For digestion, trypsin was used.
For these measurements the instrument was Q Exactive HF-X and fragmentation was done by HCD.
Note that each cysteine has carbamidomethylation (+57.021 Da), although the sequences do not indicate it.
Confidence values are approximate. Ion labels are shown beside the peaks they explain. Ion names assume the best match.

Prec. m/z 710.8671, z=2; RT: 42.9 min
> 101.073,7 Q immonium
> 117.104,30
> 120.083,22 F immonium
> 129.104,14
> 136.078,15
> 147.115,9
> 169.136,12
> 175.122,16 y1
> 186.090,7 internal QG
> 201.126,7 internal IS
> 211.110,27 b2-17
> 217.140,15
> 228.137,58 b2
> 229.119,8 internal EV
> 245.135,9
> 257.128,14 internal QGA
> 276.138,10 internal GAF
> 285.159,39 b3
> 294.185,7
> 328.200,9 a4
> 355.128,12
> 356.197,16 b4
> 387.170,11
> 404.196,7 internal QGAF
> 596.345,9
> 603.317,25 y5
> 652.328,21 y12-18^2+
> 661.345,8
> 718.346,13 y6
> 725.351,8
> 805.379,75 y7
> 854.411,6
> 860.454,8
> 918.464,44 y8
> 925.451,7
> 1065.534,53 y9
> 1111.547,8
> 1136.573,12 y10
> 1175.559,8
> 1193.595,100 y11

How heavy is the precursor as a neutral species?
First m/z − 1.00728, then × 2: 1419.720 Da.

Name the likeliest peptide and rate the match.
{"VQGAFISDAEVER": "99%"}

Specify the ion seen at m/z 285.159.
The ion b3 gives the peak at m/z 285.159; it corresponds to the first 3 residues (VQG), charge 1+.